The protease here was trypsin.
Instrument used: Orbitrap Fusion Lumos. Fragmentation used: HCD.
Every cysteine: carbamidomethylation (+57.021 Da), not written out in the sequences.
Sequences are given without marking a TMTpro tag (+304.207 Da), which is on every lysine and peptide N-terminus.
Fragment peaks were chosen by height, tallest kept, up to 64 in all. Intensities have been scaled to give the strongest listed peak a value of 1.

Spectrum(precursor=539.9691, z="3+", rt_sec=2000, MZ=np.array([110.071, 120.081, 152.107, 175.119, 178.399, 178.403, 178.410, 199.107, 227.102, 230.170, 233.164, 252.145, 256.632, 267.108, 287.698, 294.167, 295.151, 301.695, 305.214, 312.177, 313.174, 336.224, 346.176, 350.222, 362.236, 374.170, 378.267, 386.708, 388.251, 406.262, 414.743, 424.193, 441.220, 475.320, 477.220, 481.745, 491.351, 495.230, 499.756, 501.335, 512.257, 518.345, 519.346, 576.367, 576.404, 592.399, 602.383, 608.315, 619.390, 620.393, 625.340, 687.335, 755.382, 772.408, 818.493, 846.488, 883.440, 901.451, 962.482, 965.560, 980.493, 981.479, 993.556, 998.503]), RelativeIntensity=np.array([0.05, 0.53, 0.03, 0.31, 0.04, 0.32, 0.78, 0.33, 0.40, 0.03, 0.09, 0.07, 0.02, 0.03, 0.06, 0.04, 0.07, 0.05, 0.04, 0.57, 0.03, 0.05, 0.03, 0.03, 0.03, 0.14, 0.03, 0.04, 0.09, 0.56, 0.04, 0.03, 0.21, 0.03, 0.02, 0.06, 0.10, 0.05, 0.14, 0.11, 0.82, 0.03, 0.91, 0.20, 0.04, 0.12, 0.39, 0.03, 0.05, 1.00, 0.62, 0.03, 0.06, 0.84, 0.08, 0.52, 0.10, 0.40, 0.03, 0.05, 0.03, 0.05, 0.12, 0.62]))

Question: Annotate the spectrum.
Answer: 175.12: y1 | 312.18: y2 | 441.22: y3 | 512.26: y4 | 256.63: y4 2+ | 625.34: y5 | 313.17: y5 2+ | 772.41: y6 | 386.71: y6 2+ | 901.45: y7 | 998.50: y8 | 499.76: y8 2+ | 406.26: b1 | 519.35: b2 | 620.39: b3 | 846.49: b5 | 993.56: b6 | 294.17: y2-H2O | 295.15: y2-NH3 | 424.19: y3-NH3 | 495.23: y4-NH3 | 608.32: y5-NH3 | 755.38: y6-NH3 | 883.44: y7-H2O | 980.49: y8-H2O | 981.48: y8-NH3 | 501.34: b2-H2O | 602.38: b3-H2O | 378.27: a1 | 491.35: a2 | 592.40: a3 | 818.49: a5 | 965.56: a6 | 199.11: internal TP | 227.10: internal PE | 267.11: internal EH | 374.17: internal PEF | 687.34: internal PEFLAE | 110.07: H immonium | 120.08: F immonium | 305.21: whole tag

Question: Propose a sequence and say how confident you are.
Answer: TLTPEFLAEHR
Posterior probability: 99%
Runners-up: -